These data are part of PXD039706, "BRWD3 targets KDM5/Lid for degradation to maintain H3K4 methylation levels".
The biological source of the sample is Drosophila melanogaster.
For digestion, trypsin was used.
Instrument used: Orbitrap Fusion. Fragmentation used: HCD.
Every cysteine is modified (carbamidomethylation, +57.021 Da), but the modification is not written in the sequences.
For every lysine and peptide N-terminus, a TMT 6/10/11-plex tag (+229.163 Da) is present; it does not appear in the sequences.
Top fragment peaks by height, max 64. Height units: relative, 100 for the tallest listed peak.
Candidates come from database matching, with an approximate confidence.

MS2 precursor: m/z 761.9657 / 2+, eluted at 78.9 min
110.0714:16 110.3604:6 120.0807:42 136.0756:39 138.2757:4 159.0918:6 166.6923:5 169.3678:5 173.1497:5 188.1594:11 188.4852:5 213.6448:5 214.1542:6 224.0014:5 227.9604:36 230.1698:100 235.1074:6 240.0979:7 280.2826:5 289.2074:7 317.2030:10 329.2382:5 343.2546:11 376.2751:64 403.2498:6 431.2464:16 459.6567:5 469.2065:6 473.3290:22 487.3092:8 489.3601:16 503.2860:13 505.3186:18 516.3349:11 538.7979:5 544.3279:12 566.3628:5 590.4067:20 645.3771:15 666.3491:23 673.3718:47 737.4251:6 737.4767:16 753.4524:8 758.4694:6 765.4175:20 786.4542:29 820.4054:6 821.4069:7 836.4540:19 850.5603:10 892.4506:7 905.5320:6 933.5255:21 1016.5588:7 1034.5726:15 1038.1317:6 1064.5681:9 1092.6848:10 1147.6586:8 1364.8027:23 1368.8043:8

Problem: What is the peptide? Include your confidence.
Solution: SNLELFTIK (very strong, 99%)

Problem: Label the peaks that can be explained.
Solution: 376.2751 y(1), 489.3601 y(2), 590.4067 y(3), 737.4767 y(4), 850.5603 y(5), 1092.6848 y(7), 317.2030 b(1), 431.2464 b(2), 544.3279 b(3), 673.3718 b(4), 786.4542 b(5), 933.5255 b(6), 1034.5726 b(7), 1147.6586 b(8), 1016.5588 b(7)-18, 289.2074 a(1), 403.2498 a(2), 516.3349 a(3), 645.3771 a(4), 905.5320 a(6), 753.4524 precursor-17^2, 503.2860 internal LELF, 120.0807 immonium F, 230.1698 whole tag

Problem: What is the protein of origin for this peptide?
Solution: RRM domain-containing protein (Dmel\CG3335, Q9VT19), residues 245 to 253; the same sequence is also encoded elsewhere (other genes: 1).

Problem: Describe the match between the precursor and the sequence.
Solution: Error -0.2 ppm vs. calculated m/z 761.9659.

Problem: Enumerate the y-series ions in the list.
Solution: y1, y2, y3, y4, y5 and y7.

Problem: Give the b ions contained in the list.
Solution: b1, b2, b3, b4, b5, b6, b7 and b8.